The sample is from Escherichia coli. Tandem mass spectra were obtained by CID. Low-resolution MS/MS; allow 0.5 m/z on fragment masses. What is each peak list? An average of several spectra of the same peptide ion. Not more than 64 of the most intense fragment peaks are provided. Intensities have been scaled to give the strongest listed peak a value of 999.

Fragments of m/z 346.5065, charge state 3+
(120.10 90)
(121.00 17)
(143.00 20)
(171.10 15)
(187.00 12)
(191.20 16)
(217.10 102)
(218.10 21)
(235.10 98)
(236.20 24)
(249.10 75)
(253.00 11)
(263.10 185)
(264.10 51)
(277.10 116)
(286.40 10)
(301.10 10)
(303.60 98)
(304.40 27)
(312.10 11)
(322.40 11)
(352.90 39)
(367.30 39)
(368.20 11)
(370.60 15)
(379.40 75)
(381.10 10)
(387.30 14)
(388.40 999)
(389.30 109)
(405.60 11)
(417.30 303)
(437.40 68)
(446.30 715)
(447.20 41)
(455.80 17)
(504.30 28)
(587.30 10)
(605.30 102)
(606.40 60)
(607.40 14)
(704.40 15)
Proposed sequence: FDAVTHYGK
Conf.: high
PTMs: none | Molecular formula: C48H68N12O14 | Monoisotopic mass: 1036.4978 Da | Protein's organism: Escherichia coli | Residues whose order the peaks leave open: F1-D2, G8-K9
Assignments: 367.30 y3; 504.30 y4; 605.30 y5; 303.60 y5++; 352.90 y6++; 388.40 y7++; 263.10 b2; 217.10 b4++; 417.30 b7++; 379.40 y7-H2O++; 235.10 a2; 120.10 F immonium; 368.20 y3 isotope